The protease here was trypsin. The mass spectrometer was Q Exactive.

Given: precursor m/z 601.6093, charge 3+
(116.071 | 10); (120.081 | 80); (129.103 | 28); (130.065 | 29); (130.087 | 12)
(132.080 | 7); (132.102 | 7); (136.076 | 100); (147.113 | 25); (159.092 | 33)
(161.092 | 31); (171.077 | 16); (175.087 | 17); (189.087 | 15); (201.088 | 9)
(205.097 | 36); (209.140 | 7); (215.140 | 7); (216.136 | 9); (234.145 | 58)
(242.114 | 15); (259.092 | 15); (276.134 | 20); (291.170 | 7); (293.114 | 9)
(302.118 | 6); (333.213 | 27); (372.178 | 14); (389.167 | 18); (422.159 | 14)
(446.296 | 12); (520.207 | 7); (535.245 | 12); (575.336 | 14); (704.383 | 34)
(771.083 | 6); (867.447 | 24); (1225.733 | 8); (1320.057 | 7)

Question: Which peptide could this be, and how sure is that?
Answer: TSAEM[Oxidation]VDWYEELVSK, probable; or TSAEMVDW[Oxidation]YEELVSK, outside chance
Same sequence; the site is what is uncertain.

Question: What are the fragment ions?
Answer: 147.113 is y1; 234.145 is y2; 333.213 is y3; 446.296 is y4; 575.336 is y5; 704.383 is y6; 867.447 is y7; 189.087 is b2; 389.167 is b4; 129.103 is y1-H2O; 130.087 is y1-NH3; 216.136 is y2-H2O; 215.140 is y4-NH3^2+; 171.077 is b2-H2O; 242.114 is b3-H2O; 161.092 is a2; 201.088 is internal AE; 259.092 is internal EE; 293.114 is internal YE; 372.178 is internal EEL; 422.159 is internal YEE; 136.076 is immonium Y; 159.092 is immonium W

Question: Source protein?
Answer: Enolase (eno, P37869), residues 266 to 280.

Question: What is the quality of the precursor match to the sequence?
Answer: Calculation gives m/z 601.6100, hence an error of -1.1 ppm.

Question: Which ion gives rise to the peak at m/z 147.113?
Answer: Peak at m/z 147.113, assigned y1: the last residue (K), charge 1+.

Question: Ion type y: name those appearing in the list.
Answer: y1, y2, y3, y4, y5, y6 and y7.